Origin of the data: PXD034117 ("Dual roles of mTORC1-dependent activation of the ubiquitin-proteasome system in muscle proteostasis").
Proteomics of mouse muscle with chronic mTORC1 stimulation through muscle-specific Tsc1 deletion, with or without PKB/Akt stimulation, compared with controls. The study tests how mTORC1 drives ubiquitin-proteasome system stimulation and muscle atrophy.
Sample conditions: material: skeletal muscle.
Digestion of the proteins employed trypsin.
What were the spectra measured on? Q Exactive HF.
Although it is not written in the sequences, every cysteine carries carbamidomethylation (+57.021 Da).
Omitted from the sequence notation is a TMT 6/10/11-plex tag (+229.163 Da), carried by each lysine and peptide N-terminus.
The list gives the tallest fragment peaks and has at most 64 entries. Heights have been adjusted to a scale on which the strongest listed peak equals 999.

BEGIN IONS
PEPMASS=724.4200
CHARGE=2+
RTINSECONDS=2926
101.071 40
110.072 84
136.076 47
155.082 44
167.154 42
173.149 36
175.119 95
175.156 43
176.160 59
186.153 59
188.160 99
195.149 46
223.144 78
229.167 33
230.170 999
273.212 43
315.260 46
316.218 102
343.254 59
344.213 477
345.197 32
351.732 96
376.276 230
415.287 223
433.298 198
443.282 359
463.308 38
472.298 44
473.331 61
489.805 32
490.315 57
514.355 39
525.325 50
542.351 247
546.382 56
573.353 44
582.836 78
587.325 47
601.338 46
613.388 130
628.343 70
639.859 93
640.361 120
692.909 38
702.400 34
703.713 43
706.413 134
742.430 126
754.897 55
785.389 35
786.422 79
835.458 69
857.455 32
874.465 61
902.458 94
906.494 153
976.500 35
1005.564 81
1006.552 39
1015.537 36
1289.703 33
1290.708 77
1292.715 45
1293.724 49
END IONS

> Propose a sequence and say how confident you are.
NVVAECLGK
Confidence in the match: very high

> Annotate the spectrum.
230.170 cleaved tag
316.218 a1
344.213 b1
345.197 y4-NH3^2
376.276 y1
415.287 a2
433.298 y2
443.282 b2
514.355 a3
525.325 b3-NH3
542.351 b3
546.382 y3
613.388 b4
706.413 y4
742.430 b5
835.458 y5
874.465 a6
902.458 b6
906.494 y6
1005.564 y7
1015.537 b7

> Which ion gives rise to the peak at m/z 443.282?
It is b2 at m/z 443.282: the first 2 residues (NV), charge 1+.

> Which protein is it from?
Cullin-associated NEDD8-dissociated protein 1 (Cand1, Q6ZQ38), residues 949 to 957.